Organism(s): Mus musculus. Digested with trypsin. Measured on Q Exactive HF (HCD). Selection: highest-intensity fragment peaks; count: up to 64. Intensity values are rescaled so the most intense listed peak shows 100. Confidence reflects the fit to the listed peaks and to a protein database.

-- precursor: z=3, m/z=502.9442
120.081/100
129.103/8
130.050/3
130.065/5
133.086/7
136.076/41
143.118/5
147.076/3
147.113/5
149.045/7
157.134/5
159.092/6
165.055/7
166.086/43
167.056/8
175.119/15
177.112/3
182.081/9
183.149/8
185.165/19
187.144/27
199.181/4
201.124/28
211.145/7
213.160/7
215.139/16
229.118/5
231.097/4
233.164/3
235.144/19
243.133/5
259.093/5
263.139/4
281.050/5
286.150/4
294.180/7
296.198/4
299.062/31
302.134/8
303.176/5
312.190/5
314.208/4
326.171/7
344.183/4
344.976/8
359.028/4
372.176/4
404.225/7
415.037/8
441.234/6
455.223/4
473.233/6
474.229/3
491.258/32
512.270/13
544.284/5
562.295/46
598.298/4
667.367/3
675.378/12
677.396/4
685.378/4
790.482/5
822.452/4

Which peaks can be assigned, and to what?
120.081: immonium F, 175.119: y1, 185.165: a2, 213.160: b2, 286.150: y2-NH3, 296.198: b3-H2O, 303.176: y2, 314.208: b3, 326.171: internal TLE-H2O, 344.183: internal TLE, 372.176: internal LEE, 404.225: y3, 474.229: y4-NH3, 491.258: y4, 544.284: y5-H2O, 562.295: y5, 667.367: b6-H2O, 675.378: y6, 685.378: b6, 822.452: y7

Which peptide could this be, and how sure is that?
LVTLEEFLASTQR 0.99

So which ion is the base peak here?
m/z 120.081 corresponds to immonium F, i.e. the immonium ion of phenylalanine.